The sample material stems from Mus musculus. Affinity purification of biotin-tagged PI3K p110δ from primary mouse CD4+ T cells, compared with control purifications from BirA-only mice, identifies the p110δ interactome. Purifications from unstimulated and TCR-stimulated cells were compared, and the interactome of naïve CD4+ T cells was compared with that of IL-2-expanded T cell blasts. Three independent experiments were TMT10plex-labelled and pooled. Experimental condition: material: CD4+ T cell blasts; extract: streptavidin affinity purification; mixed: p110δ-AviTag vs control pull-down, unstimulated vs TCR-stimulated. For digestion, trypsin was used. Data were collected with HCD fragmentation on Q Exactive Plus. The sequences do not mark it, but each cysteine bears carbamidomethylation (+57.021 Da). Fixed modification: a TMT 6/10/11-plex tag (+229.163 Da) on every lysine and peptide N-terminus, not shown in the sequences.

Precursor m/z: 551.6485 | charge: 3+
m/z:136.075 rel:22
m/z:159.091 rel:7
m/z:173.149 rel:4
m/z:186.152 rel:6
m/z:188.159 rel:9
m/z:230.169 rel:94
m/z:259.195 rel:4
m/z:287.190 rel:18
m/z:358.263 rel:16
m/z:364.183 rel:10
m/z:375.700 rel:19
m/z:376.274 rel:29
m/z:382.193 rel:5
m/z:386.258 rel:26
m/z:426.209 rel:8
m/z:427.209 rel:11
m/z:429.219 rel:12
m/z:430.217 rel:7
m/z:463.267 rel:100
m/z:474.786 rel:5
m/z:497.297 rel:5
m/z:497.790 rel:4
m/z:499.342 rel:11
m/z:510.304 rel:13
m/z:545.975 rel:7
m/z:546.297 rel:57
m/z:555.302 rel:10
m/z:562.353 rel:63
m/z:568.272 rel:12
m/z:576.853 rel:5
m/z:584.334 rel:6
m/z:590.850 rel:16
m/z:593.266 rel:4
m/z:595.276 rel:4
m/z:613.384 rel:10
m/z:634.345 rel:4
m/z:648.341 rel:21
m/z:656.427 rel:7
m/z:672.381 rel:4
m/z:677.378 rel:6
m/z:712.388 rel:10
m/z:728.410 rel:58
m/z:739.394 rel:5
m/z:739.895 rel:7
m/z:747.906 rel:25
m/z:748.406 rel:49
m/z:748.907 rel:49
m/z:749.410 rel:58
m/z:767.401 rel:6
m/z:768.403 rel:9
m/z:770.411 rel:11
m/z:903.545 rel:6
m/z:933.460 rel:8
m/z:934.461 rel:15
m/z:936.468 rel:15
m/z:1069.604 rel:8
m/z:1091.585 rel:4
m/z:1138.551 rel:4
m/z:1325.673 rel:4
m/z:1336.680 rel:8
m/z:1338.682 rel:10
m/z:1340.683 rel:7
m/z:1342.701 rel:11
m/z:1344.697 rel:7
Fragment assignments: 376.274 is y1 +K | 562.353 is y2 +W | 463.267 is y5++ +ILD[Cation:Na] | 634.345 is y8++ +IND | 287.190 is b1 +G | 386.258 is b2 +V | 499.342 is b3 +I | 613.384 is b4 +N | 728.410 is b5 +D | 1091.585 is b8 +ILD[Cation:Na] | 259.195 is a1 | 358.263 is a2 | 545.975 is parent-NH3+++ | 364.183 is internal ILD[Cation:Na] | 159.091 is W immonium | 230.169 is cleaved tag
Shortlist:
1. GVINDILDWK with a sodium ion in place of a proton (+21.982 Da); the site is not settled (0.90)
From protein: Acetyl-CoA carboxylase 1 (Acaca, Q5SWU9)
Residues: 2199-2208